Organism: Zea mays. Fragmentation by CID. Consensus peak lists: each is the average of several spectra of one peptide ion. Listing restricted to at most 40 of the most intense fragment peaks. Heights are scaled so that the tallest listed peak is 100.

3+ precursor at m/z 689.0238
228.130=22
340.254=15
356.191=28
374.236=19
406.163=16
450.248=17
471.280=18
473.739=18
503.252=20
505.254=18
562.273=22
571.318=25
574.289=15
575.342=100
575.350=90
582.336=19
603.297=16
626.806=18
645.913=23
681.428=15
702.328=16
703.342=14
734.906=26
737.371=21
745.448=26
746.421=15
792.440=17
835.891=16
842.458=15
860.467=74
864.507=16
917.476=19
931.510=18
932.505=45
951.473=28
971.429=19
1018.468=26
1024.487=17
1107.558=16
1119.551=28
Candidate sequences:
#1 NLQFAQLMGMADGLSLSLR	almost certain
PTMs: none
Elemental formula: C89H149N25O27S2
Theoretical neutral mass: 2064.0496 Da
Assigned peaks:
228.13: b2
356.19: b3
471.28: y4-NH3
503.25: b4
574.29: b5
575.35: y5
702.33: b6
703.34: b6 isotope
737.37: y14-H2O++
745.45: y7
842.46: y8-H2O
860.47: y8
931.51: y9
1119.55: y11